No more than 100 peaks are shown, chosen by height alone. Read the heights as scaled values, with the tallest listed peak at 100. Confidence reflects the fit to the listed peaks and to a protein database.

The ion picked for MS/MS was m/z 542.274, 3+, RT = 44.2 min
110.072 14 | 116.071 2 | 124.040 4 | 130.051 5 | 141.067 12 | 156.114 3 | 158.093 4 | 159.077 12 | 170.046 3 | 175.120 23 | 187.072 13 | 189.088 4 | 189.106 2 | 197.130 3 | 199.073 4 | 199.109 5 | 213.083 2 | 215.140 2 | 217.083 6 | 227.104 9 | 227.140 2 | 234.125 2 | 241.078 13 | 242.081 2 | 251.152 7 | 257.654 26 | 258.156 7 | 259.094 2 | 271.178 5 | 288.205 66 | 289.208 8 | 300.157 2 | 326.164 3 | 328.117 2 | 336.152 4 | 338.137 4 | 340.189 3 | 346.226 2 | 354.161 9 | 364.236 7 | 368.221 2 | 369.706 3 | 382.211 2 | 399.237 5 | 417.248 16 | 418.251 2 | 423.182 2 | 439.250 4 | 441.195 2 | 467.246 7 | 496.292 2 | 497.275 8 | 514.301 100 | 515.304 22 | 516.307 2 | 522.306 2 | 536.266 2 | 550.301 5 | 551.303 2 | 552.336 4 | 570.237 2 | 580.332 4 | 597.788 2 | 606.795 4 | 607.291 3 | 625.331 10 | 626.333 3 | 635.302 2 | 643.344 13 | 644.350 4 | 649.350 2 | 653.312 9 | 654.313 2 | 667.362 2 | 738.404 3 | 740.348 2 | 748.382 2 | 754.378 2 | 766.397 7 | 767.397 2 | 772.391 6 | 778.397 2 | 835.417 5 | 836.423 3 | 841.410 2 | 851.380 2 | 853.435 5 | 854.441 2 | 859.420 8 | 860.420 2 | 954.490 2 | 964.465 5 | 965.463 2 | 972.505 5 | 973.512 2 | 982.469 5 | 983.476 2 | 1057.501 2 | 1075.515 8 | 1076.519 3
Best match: ELLHC[Carbamidomethyl]LSEEPEIR, probability 99%
Modifications: carbamidomethylation on C5
Formula: C69H113N19O24S
Calculated monoisotopic mass: 1623.7927 Da
Share of listed intensity explained: 73%
From protein: Tyrosine 3-monooxygenase (TH, P07101)
Position in protein: 429-441
Species: Homo sapiens
Precursor neutral mass: 1623.800 Da
Residues the ladder does not order: H4-C5
What each peak is:
175.120: y1
288.205: y2
417.248: y3
514.301: y4
257.654: y4++
643.344: y5
772.391: y6
859.420: y7
972.505: y8
635.302: y10++
748.382: y12++
653.312: b5
766.397: b6
853.435: b7
982.469: b8
158.093: y1-NH3
271.178: y2-NH3
399.237: y3-H2O
496.292: y4-H2O
497.275: y4-NH3
625.331: y5-H2O
754.378: y6-H2O
841.410: y7-H2O
954.490: y8-H2O
835.417: b7-H2O
964.465: b8-H2O
215.140: a2
738.404: a6
536.266: precursor-H2O+++
189.088: SE-CO internal
199.073: SE-H2O internal
199.109: EP-CO internal
217.083: SE internal
227.104: EP internal
251.152: LH internal
259.094: EE internal
340.189: PEI internal
364.236: LLH internal
110.072: imm. H
258.156: y4++ 13C
289.208: y2 13C
418.251: y3 13C
515.304: y4 13C
516.307: y4 13C2
626.333: y5-H2O 13C
644.350: y5 13C
654.313: b5 13C
767.397: b6 13C
836.423: b7-H2O 13C
854.441: b7 13C
860.420: y7 13C
965.463: b8-H2O 13C
973.512: y8 13C
983.476: b8 13C

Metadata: The sample was sourced from Homo sapiens. MS/MS fragmentation: HCD.